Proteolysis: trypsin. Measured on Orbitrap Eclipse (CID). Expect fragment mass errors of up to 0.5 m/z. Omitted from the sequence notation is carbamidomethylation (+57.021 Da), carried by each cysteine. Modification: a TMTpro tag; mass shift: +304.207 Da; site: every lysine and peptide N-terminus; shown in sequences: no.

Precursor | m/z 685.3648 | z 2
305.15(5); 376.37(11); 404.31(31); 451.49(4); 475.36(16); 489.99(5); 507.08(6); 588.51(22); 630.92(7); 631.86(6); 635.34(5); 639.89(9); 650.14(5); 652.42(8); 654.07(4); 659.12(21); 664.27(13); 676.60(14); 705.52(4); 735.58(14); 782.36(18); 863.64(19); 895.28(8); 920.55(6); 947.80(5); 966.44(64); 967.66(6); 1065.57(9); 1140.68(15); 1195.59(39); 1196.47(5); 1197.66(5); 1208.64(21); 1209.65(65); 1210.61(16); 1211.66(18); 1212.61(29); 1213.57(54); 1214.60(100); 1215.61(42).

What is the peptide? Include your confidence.
VALFQGCDR
Reliability: 0.99

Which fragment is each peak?
376.37 = a1, 404.31 = b1, 475.36 = b2, 507.08 = y4, 588.51 = b3, 635.34 = y5, 676.60 = precursor-H2O²⁺, 735.58 = b4, 782.36 = y6, 863.64 = b5, 895.28 = y7, 920.55 = b6, 966.44 = y8, 1195.59 = b8, 1196.47 = b8 iso1

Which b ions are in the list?
b1, b2, b3, b4, b5, b6 and b8.

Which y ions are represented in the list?
y4, y5, y6, y7 and y8.

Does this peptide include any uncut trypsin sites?
None present.

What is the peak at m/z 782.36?
The peak at m/z 782.36 is assigned to y6, which represents the last 6 residues (FQGCDR), charge 1+.